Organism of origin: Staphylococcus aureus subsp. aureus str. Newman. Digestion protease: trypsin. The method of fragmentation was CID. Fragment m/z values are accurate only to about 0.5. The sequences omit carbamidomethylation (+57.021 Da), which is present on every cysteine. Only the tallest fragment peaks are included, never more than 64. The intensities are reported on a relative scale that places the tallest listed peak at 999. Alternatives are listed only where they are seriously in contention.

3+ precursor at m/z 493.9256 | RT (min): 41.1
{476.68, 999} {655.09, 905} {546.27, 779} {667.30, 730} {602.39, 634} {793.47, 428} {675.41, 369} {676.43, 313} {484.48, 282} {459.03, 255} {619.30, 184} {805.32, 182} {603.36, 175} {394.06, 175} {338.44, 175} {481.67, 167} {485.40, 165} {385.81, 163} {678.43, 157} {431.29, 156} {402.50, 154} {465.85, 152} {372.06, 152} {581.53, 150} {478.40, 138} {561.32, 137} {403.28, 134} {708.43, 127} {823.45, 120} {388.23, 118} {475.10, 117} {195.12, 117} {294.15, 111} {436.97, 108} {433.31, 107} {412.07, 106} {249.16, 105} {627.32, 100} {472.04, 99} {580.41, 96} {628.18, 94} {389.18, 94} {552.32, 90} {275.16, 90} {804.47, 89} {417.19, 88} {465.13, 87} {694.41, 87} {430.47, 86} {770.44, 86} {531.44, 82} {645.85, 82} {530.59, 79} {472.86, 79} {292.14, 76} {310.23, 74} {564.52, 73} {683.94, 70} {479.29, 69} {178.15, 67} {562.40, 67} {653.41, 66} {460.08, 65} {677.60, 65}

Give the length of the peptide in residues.
It has 12 residues.

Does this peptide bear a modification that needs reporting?
The answer is no.

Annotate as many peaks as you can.
y2 +QK (275.16); y3 +I (388.23); y5 +CA (619.30); y5^2 (310.23); y7 +EG (805.32); b3 +RLY (433.31); b4 +I (546.27); b5 +E (675.41); b6 +E (804.47); b7^2 +G (431.29); b11^2 (667.30); y11-18^2 (653.41); b5^2 or y6^2 (338.44)

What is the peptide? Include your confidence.
RLYIEEGCAIQK
Confidence in the match: 99%

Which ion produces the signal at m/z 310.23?
The ion at m/z 310.23 is y5^2, corresponding to the last 5 residues (CAIQK), charge 2+.

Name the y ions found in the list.
y2, y3, y5 and y7.